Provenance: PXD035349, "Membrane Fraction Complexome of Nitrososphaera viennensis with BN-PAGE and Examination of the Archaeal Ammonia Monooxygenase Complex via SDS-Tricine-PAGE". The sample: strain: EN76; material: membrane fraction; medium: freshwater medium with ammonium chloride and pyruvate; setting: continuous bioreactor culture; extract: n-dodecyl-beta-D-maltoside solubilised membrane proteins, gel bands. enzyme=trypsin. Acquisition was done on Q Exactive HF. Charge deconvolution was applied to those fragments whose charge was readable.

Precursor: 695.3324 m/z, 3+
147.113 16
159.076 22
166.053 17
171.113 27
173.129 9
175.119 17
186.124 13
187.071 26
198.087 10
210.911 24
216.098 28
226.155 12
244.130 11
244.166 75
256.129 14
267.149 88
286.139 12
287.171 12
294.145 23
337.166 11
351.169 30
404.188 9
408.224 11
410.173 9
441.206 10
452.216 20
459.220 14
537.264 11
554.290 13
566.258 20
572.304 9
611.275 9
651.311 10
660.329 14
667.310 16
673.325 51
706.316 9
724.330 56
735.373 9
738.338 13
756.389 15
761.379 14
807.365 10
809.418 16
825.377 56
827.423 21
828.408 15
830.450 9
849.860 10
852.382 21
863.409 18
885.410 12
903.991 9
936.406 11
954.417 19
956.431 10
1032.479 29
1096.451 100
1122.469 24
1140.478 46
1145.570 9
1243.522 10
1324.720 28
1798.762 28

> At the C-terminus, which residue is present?
Residue: methionine (M).

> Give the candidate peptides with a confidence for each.
SGVNTLTTAVGEETGTNTGKM[Oxidation] (0.99)

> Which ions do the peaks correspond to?
166.053  y1 +M[Oxidation]
294.145  y2 +K
351.169  y3 +G
452.216  y4 +T
566.258  y5 +N
667.310  y6 +T
724.330  y7 +G
825.377  y8 +T
954.417  y9 +E
1140.478  y11 +GE
706.316  y14++ +TAV
244.130  b3 +SGV
459.220  b5 +NT
572.304  b6 +L
287.171  y3-CH4SO
660.329  y7-CH4SO
761.379  y8-CH4SO
807.365  y8-H2O
404.188  y8-H2O++
936.406  y9-H2O
1122.469  y11-H2O
611.275  y12-H2O++
441.206  b5-H2O
554.290  b6-H2O
756.389  b8-H2O
827.423  b9-H2O
828.408  b9-NH3
286.139  int. VGE

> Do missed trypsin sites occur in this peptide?
1 found, after K20.

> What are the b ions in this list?
b3, b5 and b6.